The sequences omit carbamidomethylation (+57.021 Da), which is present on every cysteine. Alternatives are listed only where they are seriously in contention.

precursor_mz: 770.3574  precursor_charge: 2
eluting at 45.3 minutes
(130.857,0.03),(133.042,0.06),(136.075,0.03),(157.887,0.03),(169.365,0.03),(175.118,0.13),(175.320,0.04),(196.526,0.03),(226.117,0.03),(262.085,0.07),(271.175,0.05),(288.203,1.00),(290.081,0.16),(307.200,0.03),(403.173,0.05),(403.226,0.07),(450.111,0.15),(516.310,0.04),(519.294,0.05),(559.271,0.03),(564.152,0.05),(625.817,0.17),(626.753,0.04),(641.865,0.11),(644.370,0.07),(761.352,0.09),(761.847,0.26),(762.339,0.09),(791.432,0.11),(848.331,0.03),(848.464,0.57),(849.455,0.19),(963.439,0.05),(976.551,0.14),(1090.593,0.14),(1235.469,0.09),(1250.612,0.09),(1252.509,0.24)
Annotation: {"288.203": "y2", "848.464": "y7", "761.847": "parent-NH3^2", "1252.509": "b10", "625.817": "y10^2", "290.081": "b2", "450.111": "b3", "1090.593": "y9", "976.551": "y8", "175.118": "y1", "791.432": "y6", "761.352": "parent-H2O^2", "1235.469": "b10-NH3", "1250.612": "y10", "262.085": "a2", "403.226": "y3", "644.370": "y5", "133.042": "a1", "564.152": "b4", "271.175": "y2-NH3", "403.173": "int(CNK)", "626.753": "b10^2", "516.310": "y4"}
Candidate: CECNKGFQLDIR
Confidence in the match: secure
Other contenders: none close
Molecular formula: C63H102N20O21S2; Mass error: +2.1 ppm; Share of listed intensity explained: 83%; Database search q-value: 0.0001; Source protein: Fibrillin-1 (Fbn1, Q61554); Residues: 476-487; Species: Mus musculus; Observed mass: 1538.700 Da; Residues whose order the peaks leave open: C1-E2

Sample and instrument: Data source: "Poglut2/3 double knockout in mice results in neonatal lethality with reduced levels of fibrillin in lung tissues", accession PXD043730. The sample was prepared from Mus musculus. Protein cleavage by trypsin. Peptides were fragmented with HCD and the spectra were recorded on Q Exactive.